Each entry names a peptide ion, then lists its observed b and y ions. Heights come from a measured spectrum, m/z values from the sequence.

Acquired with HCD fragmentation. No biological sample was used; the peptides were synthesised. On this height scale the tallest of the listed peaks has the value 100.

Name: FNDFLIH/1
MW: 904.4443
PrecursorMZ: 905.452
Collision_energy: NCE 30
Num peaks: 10
156.0768 78 y1
262.1186 15 b2
269.1608 62 y2
377.1456 100 b3
382.2449 16 y3
524.2140 45 b4
529.3133 12 y4
637.2980 31 b5
644.3402 3 y5
750.3821 6 b6

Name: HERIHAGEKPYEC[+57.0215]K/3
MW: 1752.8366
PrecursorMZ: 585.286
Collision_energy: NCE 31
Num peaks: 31
147.1128 20 y1
267.1088 17 b2
307.1435 91 y2
337.1801 46 b5++
348.6547 15 y5++
372.6986 31 b6++
401.2094 17 b7++
412.7022 13 y6++
423.2099 10 b3
436.1860 15 y3
465.7307 54 b8++
505.7342 7 y8++
529.7781 97 b9++
536.2939 11 b4
541.2527 21 y9++
578.3045 7 b10++
599.2494 8 y4
659.8362 20 b11++
673.3528 40 b5
696.3021 99 y5
724.3575 100 b12++
744.3900 31 b6
801.4114 7 b7
804.3728 37 b13++
808.8961 44 y13++
824.3971 10 y6
930.4540 27 b8
953.4397 7 y7
1010.4612 20 y8
1058.5490 12 b9
1081.4983 11 y9

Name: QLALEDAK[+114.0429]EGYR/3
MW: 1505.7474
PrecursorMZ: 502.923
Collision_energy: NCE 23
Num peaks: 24
175.1190 8 y1
242.1499 17 b2
262.6268 2 y4++
313.1870 6 b3
338.1823 7 y2
383.6957 45 y5++
395.2037 63 y3
419.2143 46 y6++
426.2711 2 b4
476.7278 46 y7++
492.2614 5 b8++
524.2463 100 y4
541.2491 84 y8++
555.3137 3 b5
556.7828 2 b9++
597.7911 55 y9++
633.3097 78 y10++
670.3406 6 b6
689.8517 7 y11++
741.3777 7 b7
766.3842 10 y5
837.4213 5 y6
952.4483 6 y7
1081.4908 4 y8

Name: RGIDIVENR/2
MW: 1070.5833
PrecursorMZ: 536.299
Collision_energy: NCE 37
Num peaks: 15
175.1190 43 y1
214.1299 3 b2
289.1619 84 y2
327.2139 6 b3
418.2045 6 y3
442.2408 100 b4
517.2729 12 y4
555.3250 46 b5
630.3569 69 y5
654.3933 31 b6
745.3839 18 y6
783.4359 48 b7
858.4680 9 y7
897.4789 15 b8
915.4894 38 y8

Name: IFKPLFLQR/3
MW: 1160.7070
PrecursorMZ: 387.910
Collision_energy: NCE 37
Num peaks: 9
175.1190 32 y1
261.1598 7 b2
303.1775 21 y2
387.2371 4 y6++
416.2616 33 y3
486.3075 3 b4
563.3300 46 y4
676.4141 26 y5
773.4669 100 y6

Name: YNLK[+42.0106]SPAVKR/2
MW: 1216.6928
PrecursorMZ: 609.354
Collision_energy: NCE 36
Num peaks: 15
175.1190 24 y1
278.1135 63 b2
303.2139 9 y2
391.1976 11 b3
402.2823 3 y3
414.2585 6 y7++
470.8005 8 y8++
473.3195 3 y4
527.8220 2 y9++
561.3031 5 b4
570.3722 56 y5
657.4042 100 y6
827.5098 67 y7
940.5938 46 y8
1054.6367 9 y9

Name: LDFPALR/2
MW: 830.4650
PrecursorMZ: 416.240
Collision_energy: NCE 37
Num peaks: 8
175.1190 60 y1
228.6501 32 y4++
229.1183 26 b2
288.2030 18 y2
359.2401 28 y3
456.2929 100 y4
603.3613 61 y5
718.3882 22 y6

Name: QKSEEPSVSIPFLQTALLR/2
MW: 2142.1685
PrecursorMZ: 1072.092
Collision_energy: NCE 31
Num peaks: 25
175.1190 8 y1
257.1608 6 b2
288.2030 3 y2
344.1928 8 b3
401.2871 2 y3
472.3242 3 y4
473.2354 5 b4
573.3719 6 y5
602.2780 23 b5
701.4304 8 y6
771.4561 4 y14++
814.5145 4 y7
885.4312 8 b8
961.5829 3 y8
972.4633 3 b9
1008.0622 5 y18++
1058.6357 100 y9
1085.5474 11 b10
1171.7197 13 y10
1258.7518 39 y11
1357.8202 6 y12
1444.8522 5 y13
1541.9050 58 y14
1670.9476 4 y15
1887.0222 4 y17

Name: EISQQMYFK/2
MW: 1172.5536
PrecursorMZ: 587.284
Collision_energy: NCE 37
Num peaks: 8
147.1128 82 y1
243.1339 19 b2
294.1812 100 y2
457.2445 82 y3
588.2850 60 y4
716.3436 37 y5
844.4022 11 y6
931.4342 88 y7

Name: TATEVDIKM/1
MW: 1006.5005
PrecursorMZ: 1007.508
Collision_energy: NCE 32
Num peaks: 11
173.0921 17 b2
274.1397 25 b3
278.1533 51 y2
391.2374 24 y3
403.1823 70 b4
502.2508 32 b5
506.2643 33 y4
605.3327 17 y5
617.2777 100 b6
730.3618 12 b7
835.4230 7 y7

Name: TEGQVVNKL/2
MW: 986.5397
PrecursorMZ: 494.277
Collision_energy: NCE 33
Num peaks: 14
132.1019 9 y1
231.0975 81 b2
260.1969 30 y2
288.1190 13 b3
374.2398 47 y3
416.1776 14 b4
428.7298 3 b8++
473.3082 36 y4
515.2460 11 b5
572.3766 30 y5
614.3144 3 b6
700.4352 5 y6
757.4567 100 y7
886.4993 11 y8